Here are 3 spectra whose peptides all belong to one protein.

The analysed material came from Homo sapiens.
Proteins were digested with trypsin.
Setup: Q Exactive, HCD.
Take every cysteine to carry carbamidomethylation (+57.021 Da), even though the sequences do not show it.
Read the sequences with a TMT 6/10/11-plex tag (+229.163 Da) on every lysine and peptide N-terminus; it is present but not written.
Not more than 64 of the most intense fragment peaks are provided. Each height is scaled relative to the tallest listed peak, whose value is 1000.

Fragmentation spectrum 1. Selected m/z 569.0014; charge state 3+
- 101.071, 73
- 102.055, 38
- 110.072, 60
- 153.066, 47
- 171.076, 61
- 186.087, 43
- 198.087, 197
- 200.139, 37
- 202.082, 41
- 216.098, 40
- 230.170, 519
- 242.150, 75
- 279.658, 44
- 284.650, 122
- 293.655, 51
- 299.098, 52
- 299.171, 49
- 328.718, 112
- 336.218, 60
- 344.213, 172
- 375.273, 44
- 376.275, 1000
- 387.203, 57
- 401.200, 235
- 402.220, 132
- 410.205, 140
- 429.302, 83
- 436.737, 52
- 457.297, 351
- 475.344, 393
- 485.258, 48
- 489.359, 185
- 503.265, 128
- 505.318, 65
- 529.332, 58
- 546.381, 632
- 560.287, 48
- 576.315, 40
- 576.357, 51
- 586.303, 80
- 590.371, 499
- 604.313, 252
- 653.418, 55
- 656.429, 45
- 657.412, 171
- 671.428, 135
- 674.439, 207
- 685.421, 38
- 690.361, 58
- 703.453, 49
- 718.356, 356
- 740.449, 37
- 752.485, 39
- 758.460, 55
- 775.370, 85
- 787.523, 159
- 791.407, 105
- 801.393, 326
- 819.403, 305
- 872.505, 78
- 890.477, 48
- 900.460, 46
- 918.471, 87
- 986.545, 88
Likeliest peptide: GDTTNTVLQGLK (99%)
Peak annotations:
- 101.071, 73 imm Q
- 102.055, 38 ?
- 110.072, 60 ?
- 153.066, 47 ?
- 171.076, 61 ?
- 186.087, 43 int. QG
- 198.087, 197 int. TN-H2O
- 200.139, 37 ?
- 202.082, 41 ?
- 216.098, 40 int. TN
- 230.170, 519 intact tag
- 242.150, 75 int. LQ
- 279.658, 44 ?
- 284.650, 122 ?
- 293.655, 51 ?
- 299.098, 52 ?
- 299.171, 49 int. LQG
- 328.718, 112 ?
- 336.218, 60 ?
- 344.213, 172 ?
- 375.273, 44 ?
- 376.275, 1000 y1
- 387.203, 57 ?
- 401.200, 235 ?
- 402.220, 132 b2
- 410.205, 140 ?
- 429.302, 83 ?
- 436.737, 52 ?
- 457.297, 351 ?
- 475.344, 393 ?
- 485.258, 48 b3-H2O
- 489.359, 185 y2
- 503.265, 128 b3
- 505.318, 65 ?
- 529.332, 58 ?
- 546.381, 632 y3
- 560.287, 48 ?
- 576.315, 40 a4
- 576.357, 51 ?
- 586.303, 80 b4-H2O
- 590.371, 499 ?
- 604.313, 252 b4
- 653.418, 55 ?
- 656.429, 45 y4-H2O
- 657.412, 171 y4-NH3
- 671.428, 135 ?
- 674.439, 207 y4
- 685.421, 38 ?
- 690.361, 58 a5
- 703.453, 49 ?
- 718.356, 356 b5
- 740.449, 37 ?
- 752.485, 39 ?
- 758.460, 55 ?
- 775.370, 85 ?
- 787.523, 159 y5
- 791.407, 105 a6
- 801.393, 326 b6-H2O
- 819.403, 305 b6
- 872.505, 78 ?
- 890.477, 48 a7
- 900.460, 46 b7-H2O
- 918.471, 87 b7
- 986.545, 88 ?

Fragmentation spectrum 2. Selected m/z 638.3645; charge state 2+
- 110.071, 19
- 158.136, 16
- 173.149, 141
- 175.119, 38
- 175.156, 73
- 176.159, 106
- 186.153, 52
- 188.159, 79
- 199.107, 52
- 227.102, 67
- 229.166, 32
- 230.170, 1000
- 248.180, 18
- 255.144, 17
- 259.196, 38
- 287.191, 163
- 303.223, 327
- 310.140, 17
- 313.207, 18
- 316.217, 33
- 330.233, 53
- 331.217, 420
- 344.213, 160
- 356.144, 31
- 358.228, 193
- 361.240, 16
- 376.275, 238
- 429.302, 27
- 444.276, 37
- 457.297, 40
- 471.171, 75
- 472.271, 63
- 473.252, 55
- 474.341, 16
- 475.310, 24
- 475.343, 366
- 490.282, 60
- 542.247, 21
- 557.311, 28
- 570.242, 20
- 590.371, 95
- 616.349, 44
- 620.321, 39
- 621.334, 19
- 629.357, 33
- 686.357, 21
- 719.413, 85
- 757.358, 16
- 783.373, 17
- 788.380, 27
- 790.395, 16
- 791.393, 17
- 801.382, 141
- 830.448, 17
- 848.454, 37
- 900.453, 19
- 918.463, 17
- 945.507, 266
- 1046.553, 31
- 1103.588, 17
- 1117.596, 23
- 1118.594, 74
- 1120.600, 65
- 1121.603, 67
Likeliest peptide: TPEEDVK (99%)
Peak annotations:
- 110.071, 19 ?
- 158.136, 16 ?
- 173.149, 141 ?
- 175.119, 38 ?
- 175.156, 73 ?
- 176.159, 106 ?
- 186.153, 52 ?
- 188.159, 79 ?
- 199.107, 52 ?
- 227.102, 67 ?
- 229.166, 32 ?
- 230.170, 1000 intact tag
- 248.180, 18 ?
- 255.144, 17 ?
- 259.196, 38 ?
- 287.191, 163 ?
- 303.223, 327 a1
- 310.140, 17 ?
- 313.207, 18 ?
- 316.217, 33 ?
- 330.233, 53 ?
- 331.217, 420 b1
- 344.213, 160 ?
- 356.144, 31 int. PEE
- 358.228, 193 ?
- 361.240, 16 ?
- 376.275, 238 y1
- 429.302, 27 ?
- 444.276, 37 ?
- 457.297, 40 ?
- 471.171, 75 int. PEED
- 472.271, 63 ?
- 473.252, 55 ?
- 474.341, 16 ?
- 475.310, 24 ?
- 475.343, 366 y2
- 490.282, 60 ?
- 542.247, 21 ?
- 557.311, 28 b3
- 570.242, 20 int. PEEDV
- 590.371, 95 y3
- 616.349, 44 ?
- 620.321, 39 ?
- 621.334, 19 ?
- 629.357, 33 precursor-H2O(2+)
- 686.357, 21 b4
- 719.413, 85 y4
- 757.358, 16 ?
- 783.373, 17 b5-H2O
- 788.380, 27 ?
- 790.395, 16 ?
- 791.393, 17 ?
- 801.382, 141 b5
- 830.448, 17 y5-H2O
- 848.454, 37 y5
- 900.453, 19 b6
- 918.463, 17 ?
- 945.507, 266 y6
- 1046.553, 31 ?
- 1103.588, 17 ?
- 1117.596, 23 ?
- 1118.594, 74 ?
- 1120.600, 65 ?
- 1121.603, 67 ?

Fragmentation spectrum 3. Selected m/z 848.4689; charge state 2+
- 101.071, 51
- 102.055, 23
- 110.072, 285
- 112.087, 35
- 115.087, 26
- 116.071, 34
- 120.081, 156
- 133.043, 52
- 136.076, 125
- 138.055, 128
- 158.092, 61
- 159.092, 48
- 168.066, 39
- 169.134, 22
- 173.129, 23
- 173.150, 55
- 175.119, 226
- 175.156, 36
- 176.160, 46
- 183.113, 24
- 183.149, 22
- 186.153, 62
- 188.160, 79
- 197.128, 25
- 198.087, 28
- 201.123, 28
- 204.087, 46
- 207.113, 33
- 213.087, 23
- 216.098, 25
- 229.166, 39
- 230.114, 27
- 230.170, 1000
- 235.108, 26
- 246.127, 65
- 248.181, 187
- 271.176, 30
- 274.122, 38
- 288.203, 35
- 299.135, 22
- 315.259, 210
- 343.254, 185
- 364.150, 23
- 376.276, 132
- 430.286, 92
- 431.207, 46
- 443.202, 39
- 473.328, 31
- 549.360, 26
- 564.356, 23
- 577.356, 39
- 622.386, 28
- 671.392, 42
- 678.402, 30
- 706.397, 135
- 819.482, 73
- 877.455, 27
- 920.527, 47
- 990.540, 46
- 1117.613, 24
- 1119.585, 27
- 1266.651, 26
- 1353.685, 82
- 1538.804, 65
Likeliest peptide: ISFELTQSICLR (99%)
Peak annotations:
- 101.071, 51 imm Q
- 102.055, 23 imm E
- 110.072, 285 ?
- 112.087, 35 imm R-NH3
- 115.087, 26 ?
- 116.071, 34 ?
- 120.081, 156 imm F
- 133.043, 52 imm C(cam)
- 136.076, 125 ?
- 138.055, 128 ?
- 158.092, 61 y1-NH3
- 159.092, 48 ?
- 168.066, 39 ?
- 169.134, 22 ?
- 173.129, 23 ?
- 173.150, 55 ?
- 175.119, 226 y1
- 175.156, 36 ?
- 176.160, 46 ?
- 183.113, 24 ?
- 183.149, 22 ?
- 186.153, 62 ?
- 188.160, 79 ?
- 197.128, 25 ?
- 198.087, 28 ?
- 201.123, 28 ?
- 204.087, 46 ?
- 207.113, 33 ?
- 213.087, 23 ?
- 216.098, 25 ?
- 229.166, 39 ?
- 230.114, 27 ?
- 230.170, 1000 intact tag
- 235.108, 26 ?
- 246.127, 65 ?
- 248.181, 187 ?
- 271.176, 30 y2-NH3
- 274.122, 38 ?
- 288.203, 35 y2
- 299.135, 22 ?
- 315.259, 210 a1
- 343.254, 185 b1
- 364.150, 23 int. SFE
- 376.276, 132 ?
- 430.286, 92 b2
- 431.207, 46 y3-NH3
- 443.202, 39 ?
- 473.328, 31 ?
- 549.360, 26 a3
- 564.356, 23 ?
- 577.356, 39 b3
- 622.386, 28 ?
- 671.392, 42 ?
- 678.402, 30 a4
- 706.397, 135 b4
- 819.482, 73 b5
- 877.455, 27 y7
- 920.527, 47 b6
- 990.540, 46 y8
- 1117.613, 24 b8-H2O
- 1119.585, 27 y9
- 1266.651, 26 y10
- 1353.685, 82 y11
- 1538.804, 65 ?

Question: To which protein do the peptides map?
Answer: Collagen alpha-1(XII) chain (COL12A1, Q99715).